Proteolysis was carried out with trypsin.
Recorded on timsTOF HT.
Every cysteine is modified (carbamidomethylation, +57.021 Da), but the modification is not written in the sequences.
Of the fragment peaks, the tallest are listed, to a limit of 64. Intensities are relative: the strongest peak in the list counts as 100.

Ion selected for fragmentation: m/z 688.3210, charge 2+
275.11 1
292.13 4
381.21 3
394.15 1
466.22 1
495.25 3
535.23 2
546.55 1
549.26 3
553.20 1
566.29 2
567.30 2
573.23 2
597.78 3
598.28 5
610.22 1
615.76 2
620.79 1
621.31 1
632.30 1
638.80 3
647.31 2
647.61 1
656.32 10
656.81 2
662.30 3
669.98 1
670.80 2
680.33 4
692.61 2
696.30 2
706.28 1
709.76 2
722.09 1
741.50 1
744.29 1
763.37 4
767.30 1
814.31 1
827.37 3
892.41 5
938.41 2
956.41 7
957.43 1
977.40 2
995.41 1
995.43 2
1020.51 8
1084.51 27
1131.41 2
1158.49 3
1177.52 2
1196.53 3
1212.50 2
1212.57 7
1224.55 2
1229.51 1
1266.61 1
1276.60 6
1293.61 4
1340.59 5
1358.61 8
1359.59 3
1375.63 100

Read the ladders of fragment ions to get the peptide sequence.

The precursor is at m/z 688.3210, its charge is 2+, and its neutral mass is 1374.627 Da.

Start at 19.018 (water plus a proton) and follow the y series from the C-terminus:
y? 381.21: +362.19 = an unresolved gap
y? 495.25: +114.04 = N
y? 566.29: +71.04 = A
y? 680.33: +114.04 = N
y? 827.37: +147.04 = M(+15.99)
y? 956.41: +129.04 = E
y? 1084.51: +128.10 = K
y? 1212.57: +128.06 = Q
The whole peptide (MH+) lies 163.06 above the last y ion, matching Y

Stepping through the b ions from the N-terminus, beginning from a proton (1.007):
b2 292.13: +291.12 = a gap that may be Q + Y (this step gives no order)
b4 549.26: +257.13 = a gap that may be A + W, or E + K, or R + T (this step gives no order)
b5 696.30: +147.04 = M(+15.99)
b? 995.43: +299.13 = an unresolved gap
b? 1158.49: +163.06 = Y
b? 1229.51: +71.02 = A
Gap between the last b ion and the whole peptide (MH+, less water): 128.11 = K

The peptide matched here is YQKEM[+15.9949]NANYAK; its mass is calculated as 1374.624 Da.

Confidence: confident
Marked peaks:
- b2-NH3, 275.11
- b2, 292.13
- y3, 381.21
- y4, 495.25
- b4, 549.26
- y5, 566.29
- y10-H2O^2, 597.78
- y10-NH3^2, 598.28
- b5-CH4SO, 632.30
- prec-CH4SO^2, 656.32
- y6, 680.33
- b5, 696.30
- y7-CH4SO, 763.37
- y7, 827.37
- y8-CH4SO, 892.41
- y8-H2O, 938.41
- y8, 956.41
- b8-H2O, 977.40
- b8, 995.43
- y9-CH4SO, 1020.51
- y9, 1084.51
- b9, 1158.49
- b10-NH3, 1212.50
- y10, 1212.57
- b10, 1229.51
- prec, 1375.63